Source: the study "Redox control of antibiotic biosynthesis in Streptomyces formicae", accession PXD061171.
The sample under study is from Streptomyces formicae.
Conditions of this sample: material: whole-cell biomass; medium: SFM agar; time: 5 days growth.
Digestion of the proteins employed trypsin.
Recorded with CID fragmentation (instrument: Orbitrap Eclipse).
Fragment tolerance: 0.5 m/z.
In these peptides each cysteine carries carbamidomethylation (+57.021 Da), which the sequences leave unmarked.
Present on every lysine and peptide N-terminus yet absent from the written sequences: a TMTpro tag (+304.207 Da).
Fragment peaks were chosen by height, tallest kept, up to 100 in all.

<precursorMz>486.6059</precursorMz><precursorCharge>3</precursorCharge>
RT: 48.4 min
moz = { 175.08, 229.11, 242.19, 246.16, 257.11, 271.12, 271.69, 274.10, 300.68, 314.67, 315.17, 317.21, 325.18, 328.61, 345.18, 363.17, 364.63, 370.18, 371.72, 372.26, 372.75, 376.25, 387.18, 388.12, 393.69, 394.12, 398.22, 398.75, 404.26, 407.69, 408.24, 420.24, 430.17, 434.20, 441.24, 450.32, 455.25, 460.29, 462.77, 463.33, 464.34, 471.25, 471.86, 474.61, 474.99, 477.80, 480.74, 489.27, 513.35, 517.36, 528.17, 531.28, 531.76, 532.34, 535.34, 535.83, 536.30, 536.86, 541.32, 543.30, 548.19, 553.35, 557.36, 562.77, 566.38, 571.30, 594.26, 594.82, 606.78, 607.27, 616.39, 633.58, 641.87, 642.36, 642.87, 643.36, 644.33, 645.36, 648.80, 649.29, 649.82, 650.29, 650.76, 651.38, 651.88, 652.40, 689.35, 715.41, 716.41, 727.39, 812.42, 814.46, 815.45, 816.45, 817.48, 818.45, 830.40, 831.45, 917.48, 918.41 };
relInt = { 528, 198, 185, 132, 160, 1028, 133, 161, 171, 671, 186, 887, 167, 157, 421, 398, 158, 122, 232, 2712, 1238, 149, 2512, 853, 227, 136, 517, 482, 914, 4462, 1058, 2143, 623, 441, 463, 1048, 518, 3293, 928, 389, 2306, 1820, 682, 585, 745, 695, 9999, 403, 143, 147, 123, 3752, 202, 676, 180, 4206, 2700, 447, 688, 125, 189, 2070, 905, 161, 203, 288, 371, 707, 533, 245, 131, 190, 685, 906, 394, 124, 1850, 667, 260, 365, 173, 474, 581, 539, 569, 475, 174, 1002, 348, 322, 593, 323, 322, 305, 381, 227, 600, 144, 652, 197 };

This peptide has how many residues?
Residues: 11.

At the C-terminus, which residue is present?
Arginine, R.

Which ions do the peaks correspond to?
m/z 480.74: precursor-H2O³⁺
m/z 407.69: b5²⁺
m/z 531.28: y5
m/z 372.26: b4²⁺
m/z 464.34: b6²⁺
m/z 644.33: y6
m/z 450.32: y9-H2O²⁺
m/z 271.12: b2²⁺
m/z 715.41: y7
m/z 404.26: b1
m/z 642.36: b10²⁺
m/z 557.36: b8²⁺
m/z 541.32: b2
m/z 645.36: y6 iso1
m/z 917.48: y9
m/z 830.40: y8
m/z 175.08: y1
m/z 345.18: y3
m/z 716.41: y7 iso1
m/z 814.46: b5
m/z 918.41: y9 iso1
m/z 831.45: y8 iso1

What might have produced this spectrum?
VHSDALGEVAR
Chance of being right: 0.99

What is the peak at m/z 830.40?
m/z 830.40 is assigned as y8, that is, the last 8 residues (DALGEVAR), charge 1+.